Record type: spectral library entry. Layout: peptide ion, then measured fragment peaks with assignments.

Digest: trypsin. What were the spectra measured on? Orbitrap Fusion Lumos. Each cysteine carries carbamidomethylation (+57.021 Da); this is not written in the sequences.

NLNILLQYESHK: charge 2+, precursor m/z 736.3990
129.102:36 (y1-H2O)
136.076:44 (immonium Y)
157.133:80
175.119:107
183.113:40
185.128:74
187.144:385
200.139:186 (a2)
211.108:33 (b2-NH3)
214.119:48
215.139:497
217.137:76
227.102:40
228.134:222 (b2)
233.128:90
261.123:156
268.166:41
284.171:40 (y2)
286.176:453
311.172:30
316.115:39
322.188:113
325.151:31 (b3-NH3)
342.178:94 (b3)
357.214:39
371.203:45 (y3)
371.265:37
374.207:72
446.238:34
485.232:30
500.242:50 (y4)
523.258:63
528.242:140
545.268:364
551.258:35
602.291:50
646.315:206
663.308:78 (y5)
723.305:136
741.385:36
759.398:396
774.347:50 (y6-NH3)
791.370:62 (y6)
829.412:74
832.450:30
836.386:115
857.404:50
874.426:352
904.451:149 (y7)
960.452:30
985.464:70
999.466:35
1003.466:438
1017.533:156 (y8)
1030.473:46
1056.492:65
1074.504:999
1113.496:35
1130.624:34 (y9)
1187.593:325
1227.557:90
1244.665:70 (y10)
1258.627:370
1412.584:33
Probability correct: 99%

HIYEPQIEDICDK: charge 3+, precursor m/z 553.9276
147.113:155 (y1)
157.097:73
161.074:552
166.086:404
171.113:180
173.092:87
175.119:187
183.077:72
185.092:141
189.069:999
197.129:70
199.108:98
201.087:256
201.123:97
215.139:102
223.155:157 (a2)
226.119:184
237.124:217
247.111:135
251.150:283 (b2)
262.141:91 (y2)
272.171:71
283.141:73
318.112:906
348.156:106
358.161:102 (int. IED)
366.168:71
386.701:103
389.149:205 (int. DIC)
396.205:122 (b3-H2O)
414.214:123 (b3)
422.171:294 (y3)
485.260:77
535.257:133 (y4)
543.257:867 (b4)
633.317:93
640.314:71 (b5)
650.282:282 (y5)
657.334:167
660.313:91
675.346:221
677.311:75
719.342:156
728.354:219
732.381:163
747.340:222
761.318:98 (y6-H2O)
768.369:333 (b6)
772.392:554
774.412:70
779.325:463 (y6)
803.425:189
811.339:184
832.427:72
833.419:89
844.394:588
881.433:74
892.407:211 (y7)
893.430:89
903.463:118
908.401:392
916.500:95
1105.646:883
1642.856:103
Probability correct: 99%

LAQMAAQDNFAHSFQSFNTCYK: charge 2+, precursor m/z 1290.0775
185.129:178 (b2)
200.102:226 (int. AQ)
260.107:105 (int. QM)
296.106:92
310.176:290 (y2)
313.187:845 (b3)
314.117:119
331.143:245 (int. AQM)
339.201:99
385.153:184
387.206:94
402.180:212 (int. AQMA)
444.224:142 (b4)
470.208:532 (y3)
473.217:100
498.238:92 (b5-NH3)
500.226:97 (int. HSFQ)
515.265:174 (b5)
571.252:429 (y4)
576.242:104
586.299:152 (b6)
630.243:80
668.273:112 (y5-NH3)
672.266:84
685.295:480 (y5)
709.802:97 (y11²⁺)
832.356:339 (y6)
848.370:124
871.371:81
902.367:79 (y7-NH3)
919.392:610 (y7)
1029.448:115 (y8-H2O)
1030.427:181 (y8-NH3)
1046.668:81
1047.445:204 (y8)
1058.423:81
1090.491:186 (b10)
1146.488:104
1161.534:104 (b11)
1163.484:125
1194.524:254 (y9)
1195.503:87
1263.542:115 (y10-H2O)
1264.532:154 (y10-NH3)
1272.527:111
1281.550:999 (y10)
1298.591:110 (b12)
1385.632:137 (b13)
1400.598:147 (y11-H2O)
1401.575:106 (y11-NH3)
1406.558:84
1418.610:631 (y11)
1489.628:333 (y12)
1532.670:95 (b14)
1636.719:156 (y13)
1660.756:102 (b15)
1676.794:101
1729.761:92 (b16-H2O)
1747.761:114 (b16)
1750.749:275 (y14)
1847.789:89 (y15-H2O)
1865.797:281 (y15)
1957.801:89
1975.811:127 (y16-H2O)
Probability correct: 99%

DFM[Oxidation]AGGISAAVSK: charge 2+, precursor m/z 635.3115
120.048:48
120.081:81 (immonium F)
129.102:111 (y1-H2O)
130.086:47 (y1-NH3)
147.113:105 (y1)
155.082:59
175.087:38
191.085:154 (int. M[Oxidation]A-CO)
214.087:79
216.135:77 (y2-H2O)
219.080:137 (int. M[Oxidation]A)
230.114:86 (int. SAA)
234.145:427 (y2)
235.108:547 (a2)
249.105:47
263.103:221 (b2)
271.177:39
295.112:47 (int. FM[Oxidation])
300.134:42
323.107:37
326.147:76
329.183:65 (int. GISA)
333.214:207 (y3)
346.140:229 (b3-CH4SO)
368.194:47
382.210:65
386.204:56
392.128:89 (b3-H2O)
394.145:40
397.184:57
400.221:67
404.251:230 (y4)
410.139:529 (b3)
425.215:40
429.247:66
439.232:66
446.211:44
457.242:163
475.288:145 (y5)
500.283:67
510.270:48
511.283:44
528.287:129
531.221:54 (b6-CH4SO)
538.288:41
553.195:50
556.309:86
562.321:425 (y6)
595.219:40 (b6)
627.346:63
644.304:48 (b7-CH4SO)
661.350:44
675.405:101 (y7)
732.427:279 (y8)
789.447:999 (y9)
842.471:48 (y10-H2O)
860.486:923 (y10)
870.469:258
873.410:93 (b10-CH4SO)
943.519:350 (y11-CH4SO)
990.495:55 (y11-NH3)
1007.521:193 (y11)
1013.492:65
1205.618:185
Probability correct: 99%